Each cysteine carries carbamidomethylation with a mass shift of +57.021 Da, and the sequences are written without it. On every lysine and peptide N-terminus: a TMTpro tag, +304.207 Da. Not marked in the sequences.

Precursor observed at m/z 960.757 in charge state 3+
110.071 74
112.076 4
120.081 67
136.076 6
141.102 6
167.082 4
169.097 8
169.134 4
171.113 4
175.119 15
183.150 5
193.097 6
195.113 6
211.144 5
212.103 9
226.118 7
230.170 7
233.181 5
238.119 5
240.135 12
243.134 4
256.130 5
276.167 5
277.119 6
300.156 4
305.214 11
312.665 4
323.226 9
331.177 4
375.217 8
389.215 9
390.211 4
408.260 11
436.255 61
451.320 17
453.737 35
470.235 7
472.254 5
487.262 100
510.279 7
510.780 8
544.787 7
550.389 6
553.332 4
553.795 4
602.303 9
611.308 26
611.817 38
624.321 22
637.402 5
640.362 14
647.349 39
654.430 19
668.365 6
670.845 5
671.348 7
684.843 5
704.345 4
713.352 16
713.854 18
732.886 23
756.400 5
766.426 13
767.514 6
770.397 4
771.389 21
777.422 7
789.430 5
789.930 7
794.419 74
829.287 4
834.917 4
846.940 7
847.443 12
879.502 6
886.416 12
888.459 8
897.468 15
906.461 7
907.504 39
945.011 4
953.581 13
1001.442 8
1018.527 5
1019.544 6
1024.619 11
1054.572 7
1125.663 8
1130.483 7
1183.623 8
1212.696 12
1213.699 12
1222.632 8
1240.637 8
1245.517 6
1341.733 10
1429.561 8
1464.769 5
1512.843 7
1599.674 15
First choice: MPGGFLFEGLS(+79.97)DDEDDFHPNTR
Chance of being right: 0.99
Modifications: phosphorylation on S11
Elemental formula: C117[13C]7H180N29[15N]2O44PS
Theoretical neutral mass: 2879.2434 Da
Share of listed intensity explained: 53%
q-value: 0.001
Species: Homo sapiens
Residues whose order the peaks leave open: P2-G4, L10-D12
Identified fragments: y1 at 175.119, y2 at 276.167, y3 at 390.211, y4 at 487.262, y5 at 624.321, y5(2+) at 312.665, y6 at 771.389, y7 at 886.416, y8 at 1001.442, y9 at 1130.483, y10 at 1245.517, b1 at 436.255, b4 at 647.349, b5 at 794.419, b6 at 907.504, b7 at 1054.572, b8 at 1183.623, b9 at 1240.637, y4-NH3 at 470.235, y12-H3PO4 at 1429.561, y14-H3PO4 at 1599.674, b9-H2O at 1222.632, a1 at 408.260, a5 at 766.426, internal-GL at 171.113, internal-PN at 212.103, internal-FE at 277.119, internal-EGL at 300.156, internal-PGGFL at 472.254, immonium H at 110.071, immonium F at 120.081, tag ion at 305.214

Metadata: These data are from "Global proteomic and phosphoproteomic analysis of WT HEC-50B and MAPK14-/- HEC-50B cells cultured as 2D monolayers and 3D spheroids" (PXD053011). In terms of species, the sample is from Homo sapiens. Experimental condition: strain: HEC-50B; material: cells; time: 12 days culture; extract: phosphopeptides (Fe-NTA enrichment); mixed conditions: wild type and MAPK14 knockout, 2D monolayer and 3D spheroid; fraction: 1. Proteolytic enzyme: trypsin. The peptide ions were fragmented by HCD; the mass spectrometer was Orbitrap Exploris 480.